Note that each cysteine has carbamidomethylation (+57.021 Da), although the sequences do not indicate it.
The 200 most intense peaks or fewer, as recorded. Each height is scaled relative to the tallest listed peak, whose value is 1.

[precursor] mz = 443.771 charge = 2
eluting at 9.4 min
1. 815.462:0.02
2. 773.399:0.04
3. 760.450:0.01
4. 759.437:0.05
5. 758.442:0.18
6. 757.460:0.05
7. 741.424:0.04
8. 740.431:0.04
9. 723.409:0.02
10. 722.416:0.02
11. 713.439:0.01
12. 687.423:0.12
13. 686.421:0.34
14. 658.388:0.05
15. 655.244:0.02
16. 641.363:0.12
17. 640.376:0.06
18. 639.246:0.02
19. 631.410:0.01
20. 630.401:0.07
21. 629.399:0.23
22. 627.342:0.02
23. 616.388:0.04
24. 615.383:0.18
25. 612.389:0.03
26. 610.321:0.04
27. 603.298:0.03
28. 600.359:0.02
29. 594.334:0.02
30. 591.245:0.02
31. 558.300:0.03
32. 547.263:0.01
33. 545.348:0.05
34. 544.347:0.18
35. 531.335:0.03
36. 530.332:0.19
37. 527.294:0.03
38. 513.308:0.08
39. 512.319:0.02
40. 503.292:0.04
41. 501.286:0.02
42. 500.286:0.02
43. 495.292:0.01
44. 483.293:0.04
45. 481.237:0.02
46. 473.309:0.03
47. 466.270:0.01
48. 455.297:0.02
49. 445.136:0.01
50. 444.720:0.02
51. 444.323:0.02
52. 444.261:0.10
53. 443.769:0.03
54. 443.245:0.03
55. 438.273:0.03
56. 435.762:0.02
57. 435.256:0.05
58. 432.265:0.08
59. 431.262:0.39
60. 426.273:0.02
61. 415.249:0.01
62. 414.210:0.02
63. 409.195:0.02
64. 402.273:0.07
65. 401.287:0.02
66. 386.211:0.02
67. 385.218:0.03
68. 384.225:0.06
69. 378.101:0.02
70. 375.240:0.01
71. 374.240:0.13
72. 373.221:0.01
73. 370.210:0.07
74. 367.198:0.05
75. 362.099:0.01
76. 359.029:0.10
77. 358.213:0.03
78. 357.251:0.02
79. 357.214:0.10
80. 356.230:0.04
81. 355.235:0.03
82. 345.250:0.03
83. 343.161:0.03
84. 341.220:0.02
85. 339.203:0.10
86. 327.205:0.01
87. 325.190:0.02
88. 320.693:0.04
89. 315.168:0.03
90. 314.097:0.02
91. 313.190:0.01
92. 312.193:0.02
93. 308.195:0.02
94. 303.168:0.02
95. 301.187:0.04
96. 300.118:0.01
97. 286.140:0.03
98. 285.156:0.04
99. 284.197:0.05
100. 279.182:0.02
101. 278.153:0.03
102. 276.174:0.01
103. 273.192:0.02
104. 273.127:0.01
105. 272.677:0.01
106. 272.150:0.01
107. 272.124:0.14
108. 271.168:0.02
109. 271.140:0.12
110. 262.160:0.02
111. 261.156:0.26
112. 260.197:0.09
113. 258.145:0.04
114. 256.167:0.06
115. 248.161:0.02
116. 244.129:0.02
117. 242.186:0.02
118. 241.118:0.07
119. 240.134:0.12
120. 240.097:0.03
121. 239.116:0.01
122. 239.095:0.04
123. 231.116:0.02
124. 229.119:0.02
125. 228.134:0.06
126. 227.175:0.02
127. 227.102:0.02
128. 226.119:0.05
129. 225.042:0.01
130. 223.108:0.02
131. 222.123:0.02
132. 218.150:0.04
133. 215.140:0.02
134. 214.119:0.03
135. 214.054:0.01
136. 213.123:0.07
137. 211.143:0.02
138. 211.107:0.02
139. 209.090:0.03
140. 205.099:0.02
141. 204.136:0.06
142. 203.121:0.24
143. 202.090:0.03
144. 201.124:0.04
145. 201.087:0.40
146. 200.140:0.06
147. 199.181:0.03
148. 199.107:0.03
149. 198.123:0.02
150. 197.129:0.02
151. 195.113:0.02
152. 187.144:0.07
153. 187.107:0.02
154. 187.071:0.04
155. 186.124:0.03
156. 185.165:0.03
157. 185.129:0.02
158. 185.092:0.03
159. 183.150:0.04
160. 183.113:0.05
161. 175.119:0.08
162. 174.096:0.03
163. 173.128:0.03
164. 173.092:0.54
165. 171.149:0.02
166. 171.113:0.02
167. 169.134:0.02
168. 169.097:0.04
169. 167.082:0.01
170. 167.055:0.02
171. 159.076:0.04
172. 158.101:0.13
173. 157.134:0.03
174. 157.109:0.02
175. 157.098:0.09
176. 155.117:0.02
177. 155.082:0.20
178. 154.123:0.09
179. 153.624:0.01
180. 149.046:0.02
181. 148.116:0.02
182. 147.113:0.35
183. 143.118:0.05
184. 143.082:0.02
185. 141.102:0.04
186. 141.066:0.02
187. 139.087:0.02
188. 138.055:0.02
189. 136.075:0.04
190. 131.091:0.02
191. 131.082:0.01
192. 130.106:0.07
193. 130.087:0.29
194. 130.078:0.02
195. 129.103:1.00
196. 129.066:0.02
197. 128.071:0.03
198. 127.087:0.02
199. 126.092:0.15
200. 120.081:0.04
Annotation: [(147.113, "y1 +K"), (260.197, "y2 +L"), (374.240, "y3 +N"), (473.309, "y4 +V"), (530.332, "y5 +G"), (758.442, "y7 +DI"), (244.129, "b2 +KD"), (357.214, "b3 +I"), (513.308, "b5 +GV"), (627.342, "b6 +N"), (740.431, "b7 +L"), (129.103, "y1-H2O"), (130.087, "y1-NH3"), (242.186, "y2-H2O"), (356.230, "y3-H2O"), (455.297, "y4-H2O"), (226.119, "b2-H2O"), (227.102, "b2-NH3"), (339.203, "b3-H2O"), (199.107, "b4-NH3²⁺"), (495.292, "b5-H2O"), (610.321, "b6-NH3"), (722.416, "b7-H2O"), (723.409, "b7-NH3"), (435.256, "prec-NH3²⁺"), (443.769, "prec²⁺"), (130.106, "y1-H2O iso1"), (131.091, "y1-NH3 iso1"), (148.116, "y1 iso1"), (375.240, "y3 iso1"), (531.335, "y5 iso1")]
Leading candidate: KDIGVNLK
Conf.: 99%
Calculated monoisotopic mass: 885.5284 Da; Bonds covered: 7 of 7; Observed mass: 885.527 Da; Order taken from the database: none

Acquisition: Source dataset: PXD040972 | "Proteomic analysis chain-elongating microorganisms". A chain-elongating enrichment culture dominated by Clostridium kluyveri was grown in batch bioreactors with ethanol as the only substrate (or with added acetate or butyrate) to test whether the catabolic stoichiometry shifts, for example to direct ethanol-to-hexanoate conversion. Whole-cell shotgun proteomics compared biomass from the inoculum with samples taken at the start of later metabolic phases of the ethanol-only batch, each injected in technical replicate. Recorded for this sample: organism: Clostridium kluyveri-dominated enrichment culture; material: cell pellet; medium: mineral medium. Proteins were subjected to digestion with trypsin. The fragmentation method was HCD, and the measurements were made on Q Exactive.